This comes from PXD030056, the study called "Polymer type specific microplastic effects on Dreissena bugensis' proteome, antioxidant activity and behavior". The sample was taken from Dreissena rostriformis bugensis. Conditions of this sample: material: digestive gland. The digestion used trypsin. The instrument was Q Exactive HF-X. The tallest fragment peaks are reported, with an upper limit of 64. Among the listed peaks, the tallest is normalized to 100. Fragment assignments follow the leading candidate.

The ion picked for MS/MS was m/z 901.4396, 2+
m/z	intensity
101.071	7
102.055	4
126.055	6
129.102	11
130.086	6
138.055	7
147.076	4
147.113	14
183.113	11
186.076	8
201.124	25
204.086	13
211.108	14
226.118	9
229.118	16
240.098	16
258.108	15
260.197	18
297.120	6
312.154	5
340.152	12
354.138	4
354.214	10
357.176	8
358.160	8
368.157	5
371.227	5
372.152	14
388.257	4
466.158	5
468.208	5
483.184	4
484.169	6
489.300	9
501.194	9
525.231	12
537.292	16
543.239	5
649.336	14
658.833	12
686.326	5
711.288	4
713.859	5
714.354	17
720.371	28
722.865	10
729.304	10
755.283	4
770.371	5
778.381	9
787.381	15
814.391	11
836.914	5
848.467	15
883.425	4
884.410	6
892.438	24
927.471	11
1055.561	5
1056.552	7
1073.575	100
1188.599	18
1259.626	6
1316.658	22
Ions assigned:
immonium Q	101.071
a1	102.055
y1-H2O	129.102
y1-NH3	130.086
y1	147.113
a2	201.124
b2-H2O	211.108
PQ internal	226.118
b2	229.118
EQ-H2O internal	240.098
EQ internal	258.108
y2	260.197
b3-H2O	340.152
PQK internal	354.214
VEQ internal	357.176
b3	358.160
y3-NH3	371.227
QGAD internal	372.152
y3	388.257
b4-H2O	468.208
y4	489.300
b5-H2O	525.231
y9++	537.292
b5	543.239
y5	649.336
y12++	658.833
PQKAC[+57.0215]T internal	686.326
b7-H2O	711.288
y13-H2O++	713.859
y13-NH3++	714.354
y6	720.371
y13++	722.865
b7	729.304
y14-H2O++	778.381
y14++	787.381
y15++	836.914
y7	848.467
parent-H2O++	892.438
y9-H2O	1055.561
y9-NH3	1056.552
y9	1073.575
y10	1188.599
y11	1259.626
y12	1316.658
Assignment: EVEQGADPQKAC[+57.0215]TQLK
Est. probability: 99%
Other possibilities: none
Calculated mass: 1800.8676 Da; Error: -1.6 ppm; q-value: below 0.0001; Source protein: Saposin B-type domain-containing protein (DPMN_024834, A0A9D4LS46); Position in protein: 253-268; Neutral mass: 1800.865 Da